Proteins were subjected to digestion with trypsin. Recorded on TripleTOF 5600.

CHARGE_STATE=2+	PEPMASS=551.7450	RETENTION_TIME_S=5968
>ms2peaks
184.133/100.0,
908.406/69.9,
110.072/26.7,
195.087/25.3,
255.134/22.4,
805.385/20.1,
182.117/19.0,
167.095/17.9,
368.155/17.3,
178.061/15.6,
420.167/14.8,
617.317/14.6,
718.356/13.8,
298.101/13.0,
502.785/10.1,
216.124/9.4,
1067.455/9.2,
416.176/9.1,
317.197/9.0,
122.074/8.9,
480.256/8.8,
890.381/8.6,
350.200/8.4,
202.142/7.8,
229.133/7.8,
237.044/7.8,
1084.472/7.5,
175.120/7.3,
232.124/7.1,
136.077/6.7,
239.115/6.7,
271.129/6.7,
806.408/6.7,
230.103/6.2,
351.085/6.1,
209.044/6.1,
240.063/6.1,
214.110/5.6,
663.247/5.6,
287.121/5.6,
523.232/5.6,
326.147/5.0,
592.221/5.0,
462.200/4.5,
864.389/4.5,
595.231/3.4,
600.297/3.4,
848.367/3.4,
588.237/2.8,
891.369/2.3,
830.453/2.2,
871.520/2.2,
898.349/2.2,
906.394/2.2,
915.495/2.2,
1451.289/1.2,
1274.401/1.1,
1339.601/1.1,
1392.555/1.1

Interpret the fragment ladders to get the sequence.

At charge 2+, a precursor m/z of 551.7450 gives a neutral mass of 1101.475 Da.

y series (read from the C-terminus; start 19.018, water plus a proton):
y1 175.120: +156.102 = R
y3 317.197: +142.077 = perhaps A + A
y4 480.256: +163.059 = Y
y5 617.317: +137.061 = H
y6 718.356: +101.039 = T
y7 805.385: +87.029 = S
y8 908.406: +103.021 = C
Gap from the last y ion to MH+: 194.08 = a mass that would fit G + H

We read the b series from the N-terminus, starting from a proton (1.007):
b2 195.087: +194.080 = a mass that would fit G + H
b3 298.101: +103.014 = C

Together the steps give [194.080]CSTHY[142.077]R, with each open stretch written as its mass.

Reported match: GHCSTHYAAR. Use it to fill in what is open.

- GH: calculated 194.080, observed 194.080
- AA: calculated 142.074, observed 142.077
Its calculated mass is 1101.477 Da, and the precursor gives 1101.475.

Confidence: 0.99
Fragment matches:
H immonium: 110.072
Y immonium: 136.077
a2: 167.095
y1: 175.120
b2: 195.087
y2-NH3: 229.133
internal TH: 239.115
b3: 298.101
y3: 317.197
internal STH: 326.147
b8-H2O++: 420.167
y4: 480.256
y9++: 523.232
y5-NH3: 600.297
y5: 617.317
y6: 718.356
y7: 805.385
y8-H2O: 890.381
y8-NH3: 891.369
y8: 908.406